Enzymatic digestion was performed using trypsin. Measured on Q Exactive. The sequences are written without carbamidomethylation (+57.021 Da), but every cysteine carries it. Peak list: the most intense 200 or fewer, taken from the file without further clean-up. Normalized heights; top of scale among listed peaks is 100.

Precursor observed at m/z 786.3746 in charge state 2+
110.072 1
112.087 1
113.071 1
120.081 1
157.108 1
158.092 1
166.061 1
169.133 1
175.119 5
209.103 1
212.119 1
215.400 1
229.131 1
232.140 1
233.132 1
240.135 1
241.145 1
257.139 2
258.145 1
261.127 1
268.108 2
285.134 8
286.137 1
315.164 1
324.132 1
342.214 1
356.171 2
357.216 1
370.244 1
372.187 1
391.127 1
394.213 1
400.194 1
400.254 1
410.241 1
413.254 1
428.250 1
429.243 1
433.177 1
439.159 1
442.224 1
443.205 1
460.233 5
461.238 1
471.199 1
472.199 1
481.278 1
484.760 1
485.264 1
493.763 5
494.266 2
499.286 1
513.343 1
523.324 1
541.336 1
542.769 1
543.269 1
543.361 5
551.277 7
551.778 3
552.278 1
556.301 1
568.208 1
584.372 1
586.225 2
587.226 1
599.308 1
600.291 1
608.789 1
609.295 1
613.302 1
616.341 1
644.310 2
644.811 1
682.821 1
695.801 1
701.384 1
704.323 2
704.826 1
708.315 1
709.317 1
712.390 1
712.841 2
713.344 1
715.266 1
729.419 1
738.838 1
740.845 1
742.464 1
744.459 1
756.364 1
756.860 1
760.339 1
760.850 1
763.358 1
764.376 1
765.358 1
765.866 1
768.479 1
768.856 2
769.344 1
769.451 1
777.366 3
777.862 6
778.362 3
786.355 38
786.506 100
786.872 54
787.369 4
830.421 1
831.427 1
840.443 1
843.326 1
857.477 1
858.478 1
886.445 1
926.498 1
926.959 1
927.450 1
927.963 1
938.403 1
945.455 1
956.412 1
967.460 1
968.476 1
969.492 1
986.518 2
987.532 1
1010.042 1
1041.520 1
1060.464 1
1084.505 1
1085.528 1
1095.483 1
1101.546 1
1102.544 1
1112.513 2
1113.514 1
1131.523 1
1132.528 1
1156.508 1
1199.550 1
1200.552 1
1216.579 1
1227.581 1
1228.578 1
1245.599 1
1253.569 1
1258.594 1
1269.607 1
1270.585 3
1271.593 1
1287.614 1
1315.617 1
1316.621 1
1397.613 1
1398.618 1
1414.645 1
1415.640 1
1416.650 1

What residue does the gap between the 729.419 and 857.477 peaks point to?
The peaks are 128.058 apart, matching glutamine (Q) with residue mass 128.059.

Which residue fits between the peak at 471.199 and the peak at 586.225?
Spacing 115.026 -> aspartate (D), residue mass 115.027.

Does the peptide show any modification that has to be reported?
No, none to report.

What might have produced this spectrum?
FHADDEQLRPMGR
Conf.: almost certain

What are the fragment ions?
imm(H) 110.072
imm(R-NH3) 112.087
imm(F) 120.081
y1-H2O 157.108
y1-NH3 158.092
y1 175.119
HA internal 209.103
y2 232.140
a2 257.139
a2 isotope 258.145
b2 285.134
b2 isotope 286.137
HAD internal 324.132
b3 356.171
y7++ 429.243
HADD internal 439.159
y4-H2O 442.224
y4-NH3 443.205
y4 460.233
y4 isotope 461.238
b4 471.199
b4 isotope 472.199
y8-H2O++ 484.760
y8-H2O++ isotope 485.264
y8++ 493.763
y8++ isotope 494.266
y9-NH3++ 542.769
y9++ 551.277
y9++ isotope 551.778
y9++ 2nd isotope 552.278
b5 586.225
b5 isotope 587.226
y5-NH3 599.308
y10++ 608.789
y10++ isotope 609.295
y5 616.341
y11++ 644.310
y11++ isotope 644.811
y12-NH3++ 704.323
y12-NH3++ isotope 704.826
y6-NH3 712.390
y12++ 712.841
y12++ isotope 713.344
b6 715.266
y6 729.419
p-H2O++ 777.366
p-NH3++ 777.862
p-NH3++ isotope 778.362
y7-NH3 840.443
b7 843.326
y7 857.477
y7 isotope 858.478
b8-H2O 938.403
b8 956.412
y8-NH3 969.492
y8 986.518
b9-NH3 1095.483
y9 1101.546
y9 isotope 1102.544
b9 1112.513
b9 isotope 1113.514
y10-NH3 1199.550
y10-NH3 isotope 1200.552
y10 1216.579
y11-H2O 1269.607
y11-NH3 1270.585
y11-NH3 isotope 1271.593
y11 1287.614